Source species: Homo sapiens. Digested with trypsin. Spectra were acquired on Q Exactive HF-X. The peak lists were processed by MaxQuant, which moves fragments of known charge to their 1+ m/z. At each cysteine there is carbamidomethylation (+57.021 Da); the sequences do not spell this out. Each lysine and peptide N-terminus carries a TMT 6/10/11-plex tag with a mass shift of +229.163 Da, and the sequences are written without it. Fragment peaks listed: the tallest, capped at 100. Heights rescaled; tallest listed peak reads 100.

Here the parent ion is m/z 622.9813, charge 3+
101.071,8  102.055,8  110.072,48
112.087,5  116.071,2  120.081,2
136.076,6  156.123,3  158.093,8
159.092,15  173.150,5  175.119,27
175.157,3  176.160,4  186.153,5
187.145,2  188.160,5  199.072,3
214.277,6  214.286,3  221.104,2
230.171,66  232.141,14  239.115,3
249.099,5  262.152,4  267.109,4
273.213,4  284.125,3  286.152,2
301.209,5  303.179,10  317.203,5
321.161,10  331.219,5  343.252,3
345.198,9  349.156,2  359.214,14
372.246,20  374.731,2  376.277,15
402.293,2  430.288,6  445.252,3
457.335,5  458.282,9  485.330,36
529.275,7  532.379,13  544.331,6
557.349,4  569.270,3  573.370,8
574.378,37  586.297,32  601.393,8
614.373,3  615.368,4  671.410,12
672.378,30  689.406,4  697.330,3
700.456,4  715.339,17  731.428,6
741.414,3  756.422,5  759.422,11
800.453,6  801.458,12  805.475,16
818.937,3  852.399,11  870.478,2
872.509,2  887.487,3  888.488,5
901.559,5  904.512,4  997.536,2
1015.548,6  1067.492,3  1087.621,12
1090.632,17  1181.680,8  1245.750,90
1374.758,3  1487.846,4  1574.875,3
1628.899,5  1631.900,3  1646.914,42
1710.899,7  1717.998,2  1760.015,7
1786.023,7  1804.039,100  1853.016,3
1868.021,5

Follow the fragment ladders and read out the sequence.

Charge 3+ and m/z 622.9813 put the neutral mass of the precursor at 1865.922 Da.

y-ion series, C-terminus onward, starting at 19.018 (water plus a proton):
y1 175.119: +156.101 = R
y 303.179: +128.060 = a gap (could be Q, or A + G, in either order)
y 529.275: +226.096 = a gap (could be E + P, in either order)
y 586.297: +57.022 = G
y 715.339: +129.042 = E
y 852.399: +137.060 = H
y 1067.492: +215.093 = a gap (could be N + T, or Q + S, in either order)
Last y ion to whole peptide (MH+): 799.44 = a gap of unknown composition

We read the b series from the N-terminus, starting from a proton (1.007):
b1 301.209: +300.202 = A with the terminal +229.16
b2 372.246: +71.037 = A
b3 485.330: +113.084 = L/I
b4 671.410: +186.080 = W
b5 800.453: +129.043 = E
b6 887.487: +87.034 = S
b7 1015.548: +128.061 = Q

So far the sequence reads AALWESQHEG[226.096 Da][128.060 Da]R, with masses in place of the unread parts. L = Leu or Ile.

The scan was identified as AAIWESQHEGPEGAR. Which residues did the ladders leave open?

PE accounts for the 226.096 gap (calc. 226.095).
GA accounts for the 128.060 gap (calc. 128.059).
Its calculated mass is 1865.922 Da, and the precursor gives 1865.922.

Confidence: 99%
Annotation: y1 at 175.119, y3 at 303.179, y5 at 529.275, y6 at 586.297, y7 at 715.339, y8 at 852.399, y10 at 1067.492, b1 at 301.209, b2 at 372.246, b3 at 485.330, b4 at 671.410, b5 at 800.453, b6 at 887.487, b7 at 1015.548, y1-NH3 at 158.093, y3-NH3 at 286.152, y6-NH3 at 569.270, y7-H2O at 697.330, b7-H2O at 997.536, a1 at 273.213, a3 at 457.335, int(EGP) at 284.125, immonium Q at 101.071, immonium E at 102.055, immonium H at 110.072, immonium R-NH3 at 112.087, immonium W at 159.092, intact tag at 230.171